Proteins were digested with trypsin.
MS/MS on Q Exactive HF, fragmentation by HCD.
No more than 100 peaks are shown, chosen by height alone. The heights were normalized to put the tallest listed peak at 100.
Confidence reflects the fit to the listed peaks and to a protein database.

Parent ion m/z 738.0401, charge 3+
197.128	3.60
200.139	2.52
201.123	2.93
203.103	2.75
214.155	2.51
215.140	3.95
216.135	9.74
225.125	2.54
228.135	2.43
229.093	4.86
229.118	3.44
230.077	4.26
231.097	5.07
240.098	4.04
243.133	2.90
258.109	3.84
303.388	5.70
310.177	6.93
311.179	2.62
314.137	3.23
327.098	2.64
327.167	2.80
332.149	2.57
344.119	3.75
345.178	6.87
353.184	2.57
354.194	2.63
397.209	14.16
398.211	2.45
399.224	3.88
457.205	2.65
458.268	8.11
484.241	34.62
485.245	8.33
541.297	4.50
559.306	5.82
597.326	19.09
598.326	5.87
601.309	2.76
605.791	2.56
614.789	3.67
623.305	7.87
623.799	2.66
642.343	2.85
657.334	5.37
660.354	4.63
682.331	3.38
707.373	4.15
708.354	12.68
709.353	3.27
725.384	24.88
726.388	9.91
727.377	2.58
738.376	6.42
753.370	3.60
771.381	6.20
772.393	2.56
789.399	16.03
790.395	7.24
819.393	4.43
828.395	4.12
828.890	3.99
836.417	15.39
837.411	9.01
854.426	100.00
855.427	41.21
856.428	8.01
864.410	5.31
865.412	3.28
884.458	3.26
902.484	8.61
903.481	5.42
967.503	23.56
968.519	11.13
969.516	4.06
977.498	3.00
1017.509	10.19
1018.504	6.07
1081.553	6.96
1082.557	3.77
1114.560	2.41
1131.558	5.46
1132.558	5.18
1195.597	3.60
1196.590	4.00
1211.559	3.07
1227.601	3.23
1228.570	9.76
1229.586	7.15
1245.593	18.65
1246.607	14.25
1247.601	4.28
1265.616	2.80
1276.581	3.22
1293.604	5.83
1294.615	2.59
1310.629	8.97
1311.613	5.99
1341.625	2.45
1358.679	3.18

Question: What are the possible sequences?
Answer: SKELTTEIDNNIEQISSYK
Estimated probability: 0.99
Other contenders: none in contention

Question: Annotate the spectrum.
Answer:
m/z 197.128: int. LT-H2O
m/z 200.139: int. NI-CO
m/z 201.123: int. IS
m/z 203.103: int. TT
m/z 215.140: int. LT
m/z 216.135: b_2
m/z 225.125: int. EL-H2O
m/z 228.135: int. NI
m/z 229.093: int. NN
m/z 229.118: int. ID
m/z 230.077: int. DN
m/z 231.097: int. TE
m/z 240.098: int. EQ-H2O
m/z 243.133: int. EL
m/z 258.109: int. EQ
m/z 310.177: y_2
m/z 311.179: y_2 M+1
m/z 327.167: b_3-H2O
m/z 344.119: int. DNN
m/z 345.178: b_3
m/z 354.194: y_6-H2O 2+
m/z 397.209: y_3
m/z 398.211: y_3 M+1
m/z 457.205: int. IDNN
m/z 484.241: y_4
m/z 485.245: y_4 M+1
m/z 541.297: b_5-H2O
m/z 559.306: b_5
m/z 597.326: y_5
m/z 598.326: y_5 M+1
m/z 614.789: b_11-NH3 2+
m/z 623.305: b_11 2+
m/z 642.343: b_6-H2O
m/z 660.354: b_6
m/z 707.373: y_6-H2O
m/z 708.354: y_6-NH3
m/z 709.353: y_6-NH3 M+1
m/z 725.384: y_6
m/z 726.388: y_6 M+1
m/z 771.381: b_7-H2O
m/z 789.399: b_7
m/z 790.395: b_7 M+1
m/z 836.417: y_7-H2O
m/z 854.426: y_7
m/z 855.427: y_7 M+1
m/z 856.428: y_7 M+2
m/z 902.484: b_8
m/z 903.481: b_8 M+1
m/z 967.503: y_8
m/z 1017.509: b_9
m/z 1018.504: b_9 M+1
m/z 1081.553: y_9
m/z 1082.557: y_9 M+1
m/z 1131.558: b_10
m/z 1132.558: b_10 M+1
m/z 1195.597: y_10
m/z 1228.570: b_11-NH3
m/z 1245.593: b_11
m/z 1246.607: b_11 M+1
m/z 1247.601: b_11 M+2
m/z 1293.604: y_11-NH3
m/z 1294.615: y_11-NH3 M+1
m/z 1310.629: y_11
m/z 1358.679: b_12